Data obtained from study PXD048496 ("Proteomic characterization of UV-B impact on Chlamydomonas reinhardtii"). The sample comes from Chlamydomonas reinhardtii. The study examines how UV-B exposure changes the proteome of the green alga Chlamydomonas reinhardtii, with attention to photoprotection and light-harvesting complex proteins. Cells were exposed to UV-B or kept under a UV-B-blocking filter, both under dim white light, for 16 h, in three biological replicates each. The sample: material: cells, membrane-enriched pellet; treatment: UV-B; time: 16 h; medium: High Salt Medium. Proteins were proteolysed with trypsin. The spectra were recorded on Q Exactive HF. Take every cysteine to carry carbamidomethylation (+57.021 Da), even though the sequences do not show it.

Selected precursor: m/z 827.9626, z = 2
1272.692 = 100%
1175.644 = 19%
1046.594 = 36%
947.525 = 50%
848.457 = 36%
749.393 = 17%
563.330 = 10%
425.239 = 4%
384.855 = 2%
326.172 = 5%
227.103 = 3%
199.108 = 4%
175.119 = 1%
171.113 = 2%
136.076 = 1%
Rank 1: ALPTPEVVVADFAAVR [99%]
Molecular formula: C76H123N19O22
Theoretical neutral mass: 1653.9090 Da
Mass error: +1.0 ppm
Bonds covered: 8 of 15
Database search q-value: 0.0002
Protein match: Uncharacterized protein (CHLRE_17g712300v5, A0A2K3CPR2)
Protein's organism: Chlamydomonas reinhardtii
Marked peaks:
1272.692	y12
947.525	y9
848.457	y8
1046.594	y10
1175.644	y11
749.393	y7
563.330	y5
326.172	int(PEV)
425.239	int(PEVV)
199.108	int(PT)
227.103	int(PE)
171.113	int(VA)
175.119	y1